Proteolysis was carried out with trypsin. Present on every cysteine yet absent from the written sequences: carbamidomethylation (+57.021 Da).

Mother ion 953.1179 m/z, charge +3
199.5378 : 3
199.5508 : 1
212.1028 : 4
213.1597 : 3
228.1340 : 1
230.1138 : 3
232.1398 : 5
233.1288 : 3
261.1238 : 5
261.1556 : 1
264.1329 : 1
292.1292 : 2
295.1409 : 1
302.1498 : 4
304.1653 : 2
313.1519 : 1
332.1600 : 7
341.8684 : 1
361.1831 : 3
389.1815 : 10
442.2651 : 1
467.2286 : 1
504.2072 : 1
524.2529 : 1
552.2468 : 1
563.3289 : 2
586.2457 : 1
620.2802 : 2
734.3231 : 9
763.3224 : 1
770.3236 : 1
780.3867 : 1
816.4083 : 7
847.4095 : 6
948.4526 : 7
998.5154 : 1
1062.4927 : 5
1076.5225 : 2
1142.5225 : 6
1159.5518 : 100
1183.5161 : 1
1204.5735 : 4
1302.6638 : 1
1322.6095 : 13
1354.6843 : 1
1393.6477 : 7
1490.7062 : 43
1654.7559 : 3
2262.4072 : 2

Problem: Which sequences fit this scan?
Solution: VLTQSATDPYQYPAYPNTLNCVEGR
Probability: 99%
Runners-up: nothing close

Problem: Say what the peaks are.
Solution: 1159.5518 (y10); 1490.7062 (y13); 1322.6095 (y11); 389.1815 (int(PYQ)); 734.3231 (y6); 948.4526 (y8); 1393.6477 (y12); 816.4083 (b8); 332.1600 (int(YPA)); 1142.5225 (y10-17); 847.4095 (y7); 1062.4927 (y9); 232.1398 (y2); 261.1238 (int(PY)); 1204.5735 (b11); 212.1028 (int(PN)); 233.1288 (int(PY-28)); 361.1831 (y3); 230.1138 (int(TQ)); 213.1597 (b2); 1076.5225 (b10); 620.2802 (y5); 292.1292 (int(YQ)); 504.2072 (int(DPYQ)); 228.1340 (int(LN)); 552.2468 (int(PYQY)); 313.1519 (int(PNT)); 295.1409 (int(PNT-18)); 442.2651 (b4); 264.1329 (int(YQ-28))

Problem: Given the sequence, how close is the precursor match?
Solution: By calculation the m/z is 953.1202, which means an error of -2.4 ppm.

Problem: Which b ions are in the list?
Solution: b2, b4, b8, b10 and b11.

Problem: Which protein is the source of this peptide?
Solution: Protein transport protein Sec24B (A0A5K4F275), residues 49 to 73.